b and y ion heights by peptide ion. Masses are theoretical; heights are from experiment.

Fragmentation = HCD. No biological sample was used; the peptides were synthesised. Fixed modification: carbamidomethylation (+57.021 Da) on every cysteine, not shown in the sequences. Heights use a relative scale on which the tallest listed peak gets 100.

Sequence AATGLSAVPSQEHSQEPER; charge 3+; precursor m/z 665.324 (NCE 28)
143.081	5	b2
175.119	2	y1
244.129	4	b3
301.151	4	b4
401.214	5	y3
414.235	6	b5
441.707	1	y7^2
501.267	2	b6
506.228	1	y8^2
530.257	1	y4
570.257	1	y9^2
572.304	2	b7
613.773	3	y10^2
658.315	2	y5
662.300	100	y11^2
671.372	2	b8
711.834	23	y12^2
745.348	5	y6
747.353	18	y13^2
790.869	46	y14^2
847.411	7	y15^2
875.921	9	y16^2
882.406	4	y7
926.445	4	y17^2
1011.449	2	y8
1139.508	1	y9
1226.540	2	y10
1323.592	11	y11

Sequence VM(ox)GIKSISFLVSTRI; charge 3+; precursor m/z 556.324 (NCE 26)
132.102	5	y1
247.111	8	b2
288.179	10	y5^2
344.721	6	y6^2
389.251	9	y3
416.733	5	b8^2
417.217	5	b4
418.255	2	y7^2
476.283	100	y4
490.268	18	b9^2
545.312	2	b5
546.810	27	b10^2
575.351	100	y5
596.344	6	b11^2
625.877	2	y11^2
639.860	2	b12^2
682.419	1	y12^2
688.435	29	y6
710.930	17	y13^2
745.428	4	b7
768.434	3	b14^2
784.447	10	y14^2
832.460	10	b8
835.504	6	y7
922.536	5	y8
979.528	28	b9
1092.612	11	b10
1122.652	2	y10

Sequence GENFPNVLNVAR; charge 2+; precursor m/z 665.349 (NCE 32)
175.119	24	y1
187.071	20	b2
246.156	6	y2
301.114	42	b3
345.224	3	y3
441.761	25	y8^2
448.183	8	b4
459.267	11	y4
515.296	8	y9^2
572.352	17	y5
671.420	4	y6
785.463	12	y7
882.516	100	y8
1029.584	6	y9
1143.627	3	y10